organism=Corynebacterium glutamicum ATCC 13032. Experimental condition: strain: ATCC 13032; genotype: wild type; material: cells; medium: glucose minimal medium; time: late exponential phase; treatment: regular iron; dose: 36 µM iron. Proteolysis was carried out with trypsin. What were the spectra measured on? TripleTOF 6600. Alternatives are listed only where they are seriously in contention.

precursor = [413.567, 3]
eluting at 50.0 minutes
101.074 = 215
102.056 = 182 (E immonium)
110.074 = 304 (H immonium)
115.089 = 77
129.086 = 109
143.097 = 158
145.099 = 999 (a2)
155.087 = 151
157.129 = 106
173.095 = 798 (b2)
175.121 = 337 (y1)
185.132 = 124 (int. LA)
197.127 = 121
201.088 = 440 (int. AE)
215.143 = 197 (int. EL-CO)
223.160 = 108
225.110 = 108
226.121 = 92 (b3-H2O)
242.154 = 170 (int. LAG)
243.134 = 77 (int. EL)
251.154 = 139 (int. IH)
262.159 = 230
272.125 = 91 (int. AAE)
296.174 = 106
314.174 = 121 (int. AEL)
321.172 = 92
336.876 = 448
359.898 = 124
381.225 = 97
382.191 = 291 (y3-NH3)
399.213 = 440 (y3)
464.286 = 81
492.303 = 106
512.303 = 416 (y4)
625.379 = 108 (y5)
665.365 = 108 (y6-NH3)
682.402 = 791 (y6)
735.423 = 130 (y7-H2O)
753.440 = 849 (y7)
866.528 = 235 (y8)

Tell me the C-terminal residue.
Arginine (R)

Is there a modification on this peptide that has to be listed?
The answer is no.

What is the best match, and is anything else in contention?
1. TAAELAGLIHSR - high, 99%